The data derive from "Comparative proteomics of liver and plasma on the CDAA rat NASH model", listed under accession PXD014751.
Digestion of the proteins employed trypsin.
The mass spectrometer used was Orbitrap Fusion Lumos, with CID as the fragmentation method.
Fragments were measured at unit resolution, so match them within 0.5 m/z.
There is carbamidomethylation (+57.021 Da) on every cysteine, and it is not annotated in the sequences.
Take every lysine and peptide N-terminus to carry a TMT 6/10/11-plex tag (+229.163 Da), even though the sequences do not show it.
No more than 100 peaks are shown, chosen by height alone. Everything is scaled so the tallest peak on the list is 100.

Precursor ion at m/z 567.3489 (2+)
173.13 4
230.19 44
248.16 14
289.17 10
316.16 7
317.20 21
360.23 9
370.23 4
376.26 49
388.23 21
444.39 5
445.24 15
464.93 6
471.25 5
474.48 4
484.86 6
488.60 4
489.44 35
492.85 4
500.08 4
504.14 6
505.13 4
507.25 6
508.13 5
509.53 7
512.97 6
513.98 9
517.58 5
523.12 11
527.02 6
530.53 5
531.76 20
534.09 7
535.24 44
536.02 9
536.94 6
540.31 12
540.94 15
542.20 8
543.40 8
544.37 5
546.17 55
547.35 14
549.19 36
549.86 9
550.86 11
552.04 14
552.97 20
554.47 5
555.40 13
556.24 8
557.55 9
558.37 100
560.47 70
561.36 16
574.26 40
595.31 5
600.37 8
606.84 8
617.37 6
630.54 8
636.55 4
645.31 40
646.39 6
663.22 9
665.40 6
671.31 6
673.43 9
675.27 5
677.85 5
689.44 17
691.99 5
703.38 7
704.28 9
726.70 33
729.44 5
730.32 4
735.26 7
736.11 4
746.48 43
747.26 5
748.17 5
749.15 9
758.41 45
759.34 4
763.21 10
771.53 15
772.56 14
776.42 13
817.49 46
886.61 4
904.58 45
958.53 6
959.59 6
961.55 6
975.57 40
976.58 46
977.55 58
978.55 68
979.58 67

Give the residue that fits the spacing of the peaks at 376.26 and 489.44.
That is a gap of 113.18, so it matches leucine or isoleucine (L/I) (residue mass 113.08).

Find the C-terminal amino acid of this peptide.
That is lysine (K).

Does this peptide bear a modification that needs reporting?
No.

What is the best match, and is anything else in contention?
SAGEALK, 99%

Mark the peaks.
a1+ at 289.17, b1+ at 317.20, a2+ at 360.23, b2-H2O+ at 370.23, y1+ at 376.26, b2+ at 388.23, b3+ at 445.24, y2+ at 489.44, parent-H2O++ at 558.37, y3+ at 560.47, y3+ isotope at 561.36, b4+ at 574.26, a5+ at 617.37, b5+ at 645.31, b5+ isotope at 646.39, y4+ at 689.44, y5-NH3+ at 729.44, y5+ at 746.48, b6+ at 758.41, b6+ isotope at 759.34, y6+ at 817.49

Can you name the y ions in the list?
y1, y2, y3, y4, y5 and y6.

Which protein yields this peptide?
Ketohexokinase (Khk, Q02974), residues 203 to 209 (other genes whose proteins hold it: 1).